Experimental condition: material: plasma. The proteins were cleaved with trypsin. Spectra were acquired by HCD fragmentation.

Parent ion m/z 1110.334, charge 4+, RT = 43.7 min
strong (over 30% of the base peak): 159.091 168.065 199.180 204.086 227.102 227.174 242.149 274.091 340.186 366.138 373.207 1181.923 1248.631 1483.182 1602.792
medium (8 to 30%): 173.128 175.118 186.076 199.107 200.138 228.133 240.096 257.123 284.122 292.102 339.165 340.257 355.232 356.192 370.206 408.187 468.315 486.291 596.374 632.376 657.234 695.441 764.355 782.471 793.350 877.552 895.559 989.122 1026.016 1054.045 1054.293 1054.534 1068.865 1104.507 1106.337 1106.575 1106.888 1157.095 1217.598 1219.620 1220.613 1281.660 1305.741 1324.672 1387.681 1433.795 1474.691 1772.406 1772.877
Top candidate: LLLQQVSLPELPGEYSMKVTGEGC(+57.02)VYLQTSLKYNILPEK
Conf.: probable, 90%
Modified residues: carbamidomethylation on C24
Cleavages seen: 14 of 38
What each peak is: 1181.923 -> y_31+++, 373.207 -> y_3, 227.174 -> b_2, 1248.631 -> y_33+++, 340.186 -> int(LPE), 1602.792 -> y_28++, 199.180 -> a_2, 695.441 -> b_6, 1068.865 -> y_28+++, 895.559 -> b_8, 1106.575 -> y_19++, 596.374 -> b_5, 370.206 -> int(LQQ), 877.552 -> b_8-H2O, 486.291 -> y_4, 468.315 -> b_4, 1281.660 -> y_34+++, 340.257 -> b_3, 1219.620 -> y_32+++, 284.122 -> int(PGE), 355.232 -> int(LLQ), 1772.406 -> y_31++, 1305.741 -> y_11, 782.471 -> b_7, 356.192 -> int(QQV), 1157.095 -> y_20++, 1433.795 -> y_12